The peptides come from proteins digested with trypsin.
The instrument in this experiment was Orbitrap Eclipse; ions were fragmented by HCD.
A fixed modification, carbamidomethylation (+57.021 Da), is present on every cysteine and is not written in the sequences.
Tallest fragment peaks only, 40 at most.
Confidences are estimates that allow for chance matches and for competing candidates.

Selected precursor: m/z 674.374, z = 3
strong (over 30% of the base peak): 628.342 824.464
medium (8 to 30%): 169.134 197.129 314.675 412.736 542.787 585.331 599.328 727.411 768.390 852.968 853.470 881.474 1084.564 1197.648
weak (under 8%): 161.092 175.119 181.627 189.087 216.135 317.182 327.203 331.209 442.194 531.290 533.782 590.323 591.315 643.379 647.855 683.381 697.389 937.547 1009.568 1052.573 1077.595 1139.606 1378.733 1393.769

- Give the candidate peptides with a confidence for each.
  1. TSKPTKPAASDLPVPAEGVR [confident]

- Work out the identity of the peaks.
  824.464	y(8)
628.342	y(6)
314.675	y(6)^2+
542.787	b(11)^2+
1197.648	b(12)
853.470	y(17)^2+ iso1
599.328	b(12)^2+
852.968	y(17)^2+
169.134	internal PV-28
727.411	y(7)
1084.564	b(11)
412.736	y(8)^2+
197.129	internal PV
1378.733	y(14)
647.855	b(13)^2+
327.203	internal KPT
937.547	y(9)
590.323	b(12)-18^2+
331.209	y(3)
216.135	internal SK
697.389	b(14)^2+
531.290	y(5)
1139.606	y(11)
317.182	b(3)
1393.769	b(14)
175.119	y(1)
189.087	b(2)
643.379	b(6)
533.782	b(11)-18^2+
161.092	a(2)
1052.573	y(10)
442.194	internal PAASD

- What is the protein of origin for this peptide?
  Caldesmon 1 (A0A8C2LVJ0), residues 625 to 644 (not unique: other genes encoding it, 4).

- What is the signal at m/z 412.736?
  At m/z 412.736 the ion is y(8)^2+, which denotes the last 8 residues (PVPAEGVR), charge 2+.